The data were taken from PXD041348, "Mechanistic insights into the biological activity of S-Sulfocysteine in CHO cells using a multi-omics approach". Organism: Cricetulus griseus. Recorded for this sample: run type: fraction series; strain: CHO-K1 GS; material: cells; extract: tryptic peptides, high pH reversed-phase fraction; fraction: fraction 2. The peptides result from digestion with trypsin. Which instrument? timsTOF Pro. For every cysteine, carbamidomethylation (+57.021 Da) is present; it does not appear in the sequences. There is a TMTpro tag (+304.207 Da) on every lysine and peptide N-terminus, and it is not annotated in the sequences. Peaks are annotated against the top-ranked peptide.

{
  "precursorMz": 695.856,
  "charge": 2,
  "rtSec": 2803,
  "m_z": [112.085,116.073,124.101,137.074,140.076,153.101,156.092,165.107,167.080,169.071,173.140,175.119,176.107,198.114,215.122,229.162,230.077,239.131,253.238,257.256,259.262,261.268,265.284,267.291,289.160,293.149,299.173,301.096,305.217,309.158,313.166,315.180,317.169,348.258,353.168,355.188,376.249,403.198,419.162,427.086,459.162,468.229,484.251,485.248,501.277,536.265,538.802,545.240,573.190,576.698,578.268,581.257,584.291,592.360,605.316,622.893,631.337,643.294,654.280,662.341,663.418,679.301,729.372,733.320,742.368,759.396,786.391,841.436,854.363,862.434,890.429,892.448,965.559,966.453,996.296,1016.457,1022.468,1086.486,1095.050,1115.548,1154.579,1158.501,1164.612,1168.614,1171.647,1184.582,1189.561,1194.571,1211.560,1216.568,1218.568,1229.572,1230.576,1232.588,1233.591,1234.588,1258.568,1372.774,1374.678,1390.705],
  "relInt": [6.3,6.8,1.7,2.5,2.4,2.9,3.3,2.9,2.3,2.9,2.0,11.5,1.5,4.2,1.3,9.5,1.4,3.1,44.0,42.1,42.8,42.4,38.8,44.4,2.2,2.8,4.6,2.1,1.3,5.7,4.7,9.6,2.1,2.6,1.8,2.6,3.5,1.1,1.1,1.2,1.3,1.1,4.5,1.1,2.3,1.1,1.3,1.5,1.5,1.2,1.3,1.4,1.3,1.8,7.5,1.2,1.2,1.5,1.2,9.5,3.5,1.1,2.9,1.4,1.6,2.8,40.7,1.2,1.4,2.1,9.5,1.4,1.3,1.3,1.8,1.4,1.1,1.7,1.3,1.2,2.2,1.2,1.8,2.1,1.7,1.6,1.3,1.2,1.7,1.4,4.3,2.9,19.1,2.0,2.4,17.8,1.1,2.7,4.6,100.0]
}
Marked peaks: 112.085 = R-NH3 immonium; 175.119 = y1; 348.258 = a1; 376.249 = b1; 484.251 = y4-NH3; 501.277 = y4; 605.316 = b3; 662.341 = b4; 729.372 = y6; 742.368 = b5-NH3; 759.396 = b5; 786.391 = y7; 862.434 = a6; 890.429 = b6; 1115.548 = b8; 1390.705 = p
Possible identities:
#1 ANDGPMPQTR: more likely than not